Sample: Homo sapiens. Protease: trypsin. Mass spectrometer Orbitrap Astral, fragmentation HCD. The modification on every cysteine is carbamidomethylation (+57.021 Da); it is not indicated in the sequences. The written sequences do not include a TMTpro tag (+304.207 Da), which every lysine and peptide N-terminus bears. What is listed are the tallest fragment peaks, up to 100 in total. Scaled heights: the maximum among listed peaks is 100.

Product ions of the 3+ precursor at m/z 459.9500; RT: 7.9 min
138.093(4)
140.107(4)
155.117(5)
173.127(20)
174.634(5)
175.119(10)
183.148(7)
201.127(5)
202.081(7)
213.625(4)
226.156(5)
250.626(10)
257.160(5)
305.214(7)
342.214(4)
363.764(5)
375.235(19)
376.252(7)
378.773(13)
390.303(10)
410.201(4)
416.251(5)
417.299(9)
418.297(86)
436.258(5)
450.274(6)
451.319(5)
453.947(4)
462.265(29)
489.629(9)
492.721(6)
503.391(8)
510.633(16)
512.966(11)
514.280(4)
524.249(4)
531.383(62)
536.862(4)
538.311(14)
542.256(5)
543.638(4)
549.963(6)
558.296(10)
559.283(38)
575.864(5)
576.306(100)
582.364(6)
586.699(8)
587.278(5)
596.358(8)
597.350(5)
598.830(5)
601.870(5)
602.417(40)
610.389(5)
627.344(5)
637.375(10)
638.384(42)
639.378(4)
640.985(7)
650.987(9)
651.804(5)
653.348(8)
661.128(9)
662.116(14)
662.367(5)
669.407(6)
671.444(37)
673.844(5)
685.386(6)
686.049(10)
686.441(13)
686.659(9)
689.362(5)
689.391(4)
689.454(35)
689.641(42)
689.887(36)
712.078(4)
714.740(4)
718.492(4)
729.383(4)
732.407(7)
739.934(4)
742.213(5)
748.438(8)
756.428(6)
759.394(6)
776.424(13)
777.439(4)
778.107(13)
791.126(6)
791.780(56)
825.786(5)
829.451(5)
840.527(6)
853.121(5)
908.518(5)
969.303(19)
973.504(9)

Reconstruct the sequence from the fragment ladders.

The uncharged mass of the precursor at m/z 459.9500 (3+) is 1376.828 Da.

Stepping through the y ions from the C-terminus, beginning from water plus a proton (19.018):
y1 175.119: +156.101 = R
y3 375.235: +200.116 = tentatively L/I + S, or T + V, order unknown
y4 462.265: +87.030 = S
y5 576.306: +114.041 = N
y6 689.391: +113.085 = L/I
y7 776.424: +87.033 = S
Last y ion to whole peptide (MH+): 601.41 = a gap, not read here

b series read N-terminus first; origin at a proton (1.007):
b1 418.297: +417.290 = L/I with the terminal +304.21
b2 531.383: +113.086 = L/I
b3 602.417: +71.034 = A
b4 689.454: +87.037 = S

From these steps alone: LLASLNS[200.116 Da]R. L is written for L/I.

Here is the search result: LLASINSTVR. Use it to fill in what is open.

- TV: calculated 200.116, observed 200.116
The whole peptide comes to 1376.831 Da, against 1376.828 measured.

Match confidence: 99%
What each peak is: 175.119 -> y1; 202.081 -> internal-NS; 257.160 -> y2-NH3; 305.214 -> cleaved tag; 375.235 -> y3; 390.303 -> a1; 418.297 -> b1; 453.947 -> parent-H2O+++; 462.265 -> y4; 503.391 -> a2; 531.383 -> b2; 558.296 -> y5-H2O; 559.283 -> y5-NH3; 576.306 -> y5; 602.417 -> b3; 671.444 -> b4-H2O; 689.391 -> y6; 689.454 -> b4; 759.394 -> y7-NH3; 776.424 -> y7; 829.451 -> y8-H2O